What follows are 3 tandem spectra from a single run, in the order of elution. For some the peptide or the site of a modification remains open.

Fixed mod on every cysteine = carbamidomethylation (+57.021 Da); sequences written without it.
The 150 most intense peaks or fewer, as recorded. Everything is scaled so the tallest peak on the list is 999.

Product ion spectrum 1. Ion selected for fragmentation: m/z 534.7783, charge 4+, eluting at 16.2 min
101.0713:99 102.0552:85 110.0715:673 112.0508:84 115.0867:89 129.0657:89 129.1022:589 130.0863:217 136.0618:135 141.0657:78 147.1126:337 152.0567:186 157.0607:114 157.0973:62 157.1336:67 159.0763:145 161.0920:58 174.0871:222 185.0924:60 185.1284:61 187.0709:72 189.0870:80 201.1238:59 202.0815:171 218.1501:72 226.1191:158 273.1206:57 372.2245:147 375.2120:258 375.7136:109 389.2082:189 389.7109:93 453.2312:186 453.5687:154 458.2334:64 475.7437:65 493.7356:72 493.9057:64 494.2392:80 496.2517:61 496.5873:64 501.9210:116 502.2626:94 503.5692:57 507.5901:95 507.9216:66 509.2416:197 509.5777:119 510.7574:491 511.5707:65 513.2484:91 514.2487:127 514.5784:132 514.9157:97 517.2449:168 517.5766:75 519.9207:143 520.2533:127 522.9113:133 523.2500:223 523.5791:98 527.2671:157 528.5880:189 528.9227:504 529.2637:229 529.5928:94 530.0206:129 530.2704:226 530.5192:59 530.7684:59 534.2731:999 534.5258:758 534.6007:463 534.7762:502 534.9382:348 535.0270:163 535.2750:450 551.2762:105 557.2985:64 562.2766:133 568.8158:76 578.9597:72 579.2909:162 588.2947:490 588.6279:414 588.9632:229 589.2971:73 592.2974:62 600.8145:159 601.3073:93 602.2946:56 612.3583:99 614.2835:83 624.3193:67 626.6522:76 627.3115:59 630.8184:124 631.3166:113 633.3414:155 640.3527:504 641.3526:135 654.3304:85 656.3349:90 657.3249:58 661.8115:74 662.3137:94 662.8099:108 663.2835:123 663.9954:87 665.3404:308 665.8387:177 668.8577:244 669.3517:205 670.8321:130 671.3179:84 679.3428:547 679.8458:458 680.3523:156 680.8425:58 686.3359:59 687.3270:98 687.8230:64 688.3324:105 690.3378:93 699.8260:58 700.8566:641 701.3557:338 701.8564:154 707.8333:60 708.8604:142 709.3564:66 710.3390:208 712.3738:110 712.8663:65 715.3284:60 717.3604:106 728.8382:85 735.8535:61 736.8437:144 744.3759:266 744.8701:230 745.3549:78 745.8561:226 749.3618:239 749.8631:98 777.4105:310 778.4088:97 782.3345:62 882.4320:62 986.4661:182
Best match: RQNQLHPSSAQSRSGQPQK selected as M+2
Posterior probability: 99%
Peak annotations:
534.2731 → p⁴⁺
534.5258 → p⁴⁺ isotope
110.0715 → immonium H
129.1022 → y1-H2O
679.3428 → y13²⁺
640.3527 → b5
534.7762 → p⁴⁺ 2nd isotope
588.2947 → b16³⁺
679.8458 → y13²⁺ isotope
588.6279 → b16³⁺ isotope
147.1126 → y1
777.4105 → b6
588.9632 → b16³⁺ 2nd isotope
530.2704 → p-NH3⁴⁺ isotope
130.0863 → y1-NH3
389.2082 → b6²⁺
453.2312 → y13³⁺
535.0270 → p⁴⁺ 3rd isotope
527.2671 → b4
680.3523 → y13²⁺ 2nd isotope
453.5687 → y13³⁺ isotope
372.2245 → y3
641.3526 → b5 isotope
670.8321 → y13-NH3²⁺
530.0206 → p-NH3⁴⁺
630.8184 → y12²⁺
631.3166 → y12²⁺ isotope
551.2762 → b10-H2O²⁺
101.0713 → immonium Q
612.3583 → a5
778.4088 → b6 isotope
389.7109 → b6²⁺ isotope
589.2971 → b16³⁺ 3rd isotope
624.3193 → b11²⁺
557.2985 → y5
530.7684 → p-NH3⁴⁺ 3rd isotope
627.3115 → y6-NH3
530.5192 → p-NH3⁴⁺ 2nd isotope
273.1206 → int SGQ

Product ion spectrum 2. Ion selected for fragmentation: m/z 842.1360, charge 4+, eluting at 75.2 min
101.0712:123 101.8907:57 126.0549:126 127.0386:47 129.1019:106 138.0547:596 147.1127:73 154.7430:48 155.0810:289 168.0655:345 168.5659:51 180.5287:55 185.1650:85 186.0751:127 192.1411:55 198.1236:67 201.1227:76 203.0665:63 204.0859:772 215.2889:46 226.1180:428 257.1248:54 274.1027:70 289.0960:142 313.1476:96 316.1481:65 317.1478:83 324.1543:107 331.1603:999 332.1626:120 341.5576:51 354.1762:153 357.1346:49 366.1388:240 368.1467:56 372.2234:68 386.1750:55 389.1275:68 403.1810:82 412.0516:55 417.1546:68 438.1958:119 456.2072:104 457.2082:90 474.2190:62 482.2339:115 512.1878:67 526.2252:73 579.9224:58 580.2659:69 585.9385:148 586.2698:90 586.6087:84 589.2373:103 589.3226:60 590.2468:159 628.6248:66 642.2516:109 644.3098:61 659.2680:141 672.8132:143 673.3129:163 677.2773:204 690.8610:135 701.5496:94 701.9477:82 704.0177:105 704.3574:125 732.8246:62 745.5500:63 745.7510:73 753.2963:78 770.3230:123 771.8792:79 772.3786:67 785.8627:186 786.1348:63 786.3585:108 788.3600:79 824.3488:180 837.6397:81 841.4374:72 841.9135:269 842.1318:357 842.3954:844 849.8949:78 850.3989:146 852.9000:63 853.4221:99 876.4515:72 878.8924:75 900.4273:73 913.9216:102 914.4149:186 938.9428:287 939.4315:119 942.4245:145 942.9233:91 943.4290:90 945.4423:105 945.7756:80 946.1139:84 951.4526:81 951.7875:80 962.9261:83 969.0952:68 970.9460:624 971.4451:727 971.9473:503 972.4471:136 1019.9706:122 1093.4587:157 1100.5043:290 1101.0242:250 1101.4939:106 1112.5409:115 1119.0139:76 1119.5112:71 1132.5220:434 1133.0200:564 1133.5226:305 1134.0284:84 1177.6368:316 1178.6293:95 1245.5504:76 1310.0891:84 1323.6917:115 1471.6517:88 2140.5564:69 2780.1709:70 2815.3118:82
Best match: RM(ox)DEQRVDLAGGPEQGAGGPPEPQQQCQPGAS selected as M+2
Posterior probability: 85%
Other contenders: other - 15%
Peak annotations:
331.1603 → y4
971.4451 → b19²⁺ isotope
970.9460 → b19²⁺
1133.0200 → b22²⁺ isotope
971.9473 → b19²⁺ 2nd isotope
1132.5220 → b22²⁺
226.1180 → int PGA
1133.5226 → b22²⁺ 2nd isotope
914.4149 → b7-NH3
785.8627 → b14²⁺
673.3129 → b12²⁺ isotope
354.1762 → int PQQ
585.9385 → b16³⁺
850.3989 → b15²⁺ isotope
942.4245 → b18²⁺
672.8132 → b12²⁺
972.4471 → b19²⁺ 3rd isotope
770.3230 → int PQQQCQ
101.0712 → immonium Q
332.1626 → y4 isotope
482.2339 → int PQQQ
786.3585 → b14²⁺ isotope
324.1543 → int PPE
913.9216 → b17²⁺
313.1476 → y4-H2O
942.9233 → b18²⁺ isotope
943.4290 → b18²⁺ 2nd isotope
586.2698 → b16³⁺ isotope
586.6087 → b16³⁺ 2nd isotope
1134.0284 → b22²⁺ 3rd isotope
849.8949 → b15²⁺
417.1546 → int QQC
969.0952 → b27³⁺
628.6248 → b18³⁺
644.3098 → b11²⁺
257.1248 → int QGA

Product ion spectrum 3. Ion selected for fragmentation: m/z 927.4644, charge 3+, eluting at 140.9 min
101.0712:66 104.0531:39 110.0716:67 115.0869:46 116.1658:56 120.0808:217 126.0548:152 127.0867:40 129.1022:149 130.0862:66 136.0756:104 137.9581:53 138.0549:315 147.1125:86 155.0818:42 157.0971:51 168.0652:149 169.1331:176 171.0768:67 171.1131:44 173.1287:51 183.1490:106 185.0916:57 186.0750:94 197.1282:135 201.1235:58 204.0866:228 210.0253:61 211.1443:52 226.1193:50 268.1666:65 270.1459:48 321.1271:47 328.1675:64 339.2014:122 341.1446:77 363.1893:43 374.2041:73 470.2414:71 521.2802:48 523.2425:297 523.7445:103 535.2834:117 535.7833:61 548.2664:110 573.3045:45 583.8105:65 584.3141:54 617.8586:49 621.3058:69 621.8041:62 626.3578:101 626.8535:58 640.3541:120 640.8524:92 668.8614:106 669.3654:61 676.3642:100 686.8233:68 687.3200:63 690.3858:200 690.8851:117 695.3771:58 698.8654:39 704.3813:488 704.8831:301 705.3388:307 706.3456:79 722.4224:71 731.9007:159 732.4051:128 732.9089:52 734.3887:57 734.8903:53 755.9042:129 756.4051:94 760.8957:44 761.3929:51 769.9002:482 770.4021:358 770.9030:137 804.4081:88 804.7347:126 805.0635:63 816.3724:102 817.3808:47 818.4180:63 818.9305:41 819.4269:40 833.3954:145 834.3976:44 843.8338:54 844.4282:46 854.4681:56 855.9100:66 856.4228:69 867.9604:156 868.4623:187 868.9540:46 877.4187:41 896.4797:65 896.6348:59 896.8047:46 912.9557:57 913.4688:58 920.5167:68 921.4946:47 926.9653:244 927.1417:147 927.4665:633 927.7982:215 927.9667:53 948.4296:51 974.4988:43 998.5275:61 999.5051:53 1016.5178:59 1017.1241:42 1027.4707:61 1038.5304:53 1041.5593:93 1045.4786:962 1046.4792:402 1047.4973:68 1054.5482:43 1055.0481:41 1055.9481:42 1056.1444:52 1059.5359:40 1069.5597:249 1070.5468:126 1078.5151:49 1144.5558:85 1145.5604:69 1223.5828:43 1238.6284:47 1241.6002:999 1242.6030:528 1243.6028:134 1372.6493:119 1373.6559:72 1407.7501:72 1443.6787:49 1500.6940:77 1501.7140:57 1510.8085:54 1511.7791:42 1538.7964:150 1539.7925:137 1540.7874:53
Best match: none found

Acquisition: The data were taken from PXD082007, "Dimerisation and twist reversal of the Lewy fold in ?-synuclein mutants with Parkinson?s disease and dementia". The specimen is from Homo sapiens. Recorded for this sample: material: brain; extract: sarkosyl-insoluble fraction; method: label-free LC-MS/MS, Q Exactive Plus. Digestion of the proteins employed trypsin. The fragments were produced by HCD.